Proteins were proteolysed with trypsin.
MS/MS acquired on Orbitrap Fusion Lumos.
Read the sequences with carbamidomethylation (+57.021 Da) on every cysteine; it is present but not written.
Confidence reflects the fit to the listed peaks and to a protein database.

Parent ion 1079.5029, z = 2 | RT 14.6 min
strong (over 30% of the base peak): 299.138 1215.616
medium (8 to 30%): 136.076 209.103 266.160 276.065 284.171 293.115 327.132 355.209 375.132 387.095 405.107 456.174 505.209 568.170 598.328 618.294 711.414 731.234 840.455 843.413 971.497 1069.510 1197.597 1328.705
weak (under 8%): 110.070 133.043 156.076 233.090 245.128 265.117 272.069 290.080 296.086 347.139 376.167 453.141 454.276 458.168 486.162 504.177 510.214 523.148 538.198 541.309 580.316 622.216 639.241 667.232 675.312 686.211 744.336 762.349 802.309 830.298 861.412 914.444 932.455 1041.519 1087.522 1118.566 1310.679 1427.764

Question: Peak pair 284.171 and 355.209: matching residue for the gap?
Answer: Gap: 71.038 | Match: alanine (A) | Residue mass: 71.037

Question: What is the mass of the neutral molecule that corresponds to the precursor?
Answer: Multiplying (m/z − 1.00728) by 2 gives a neutral mass of 2156.991 Da.

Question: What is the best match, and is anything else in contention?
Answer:
1. YYECDVLPFMEIGSVAHK, almost certain

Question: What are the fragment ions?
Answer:
m/z 110.07: Imm-H
m/z 133.04: Imm-C(cam)
m/z 136.08: Imm-Y
m/z 209.10: internal AH
m/z 245.13: internal PF
m/z 265.12: internal YE-CO
m/z 266.16: y2-H2O
m/z 272.07: internal EC-H2O
m/z 276.07: internal CD
m/z 284.17: y2
m/z 290.08: internal EC
m/z 293.12: internal YE
m/z 299.14: a2
m/z 327.13: b2
m/z 355.21: y3
m/z 375.13: internal CDV
m/z 376.17: internal PFM
m/z 387.10: internal ECD-H2O
m/z 405.11: internal ECD
m/z 453.14: internal YEC
m/z 454.28: y4
m/z 456.17: b3
m/z 504.18: internal ECDV
m/z 505.21: internal PFME
m/z 541.31: y5
m/z 568.17: internal YECD
m/z 580.32: y6-H2O
m/z 598.33: y6
m/z 618.29: internal PFMEI
m/z 675.31: internal PFMEIG
m/z 711.41: y7
m/z 731.23: b5
m/z 802.31: a6
m/z 830.30: b6
m/z 840.46: y8
m/z 843.41: y15-NH3^2
m/z 971.50: y9
m/z 1118.57: y10
m/z 1197.60: y11-H2O
m/z 1215.62: y11
m/z 1310.68: y12-H2O
m/z 1328.71: y12
m/z 1427.76: y13

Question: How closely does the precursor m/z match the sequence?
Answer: Error +0.1 ppm vs. calculated m/z 1079.5028.

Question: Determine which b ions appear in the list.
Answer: b2, b3, b5 and b6.

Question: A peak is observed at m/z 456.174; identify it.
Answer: The ion b3 gives the peak at m/z 456.174; it corresponds to the first 3 residues (YYE), charge 1+.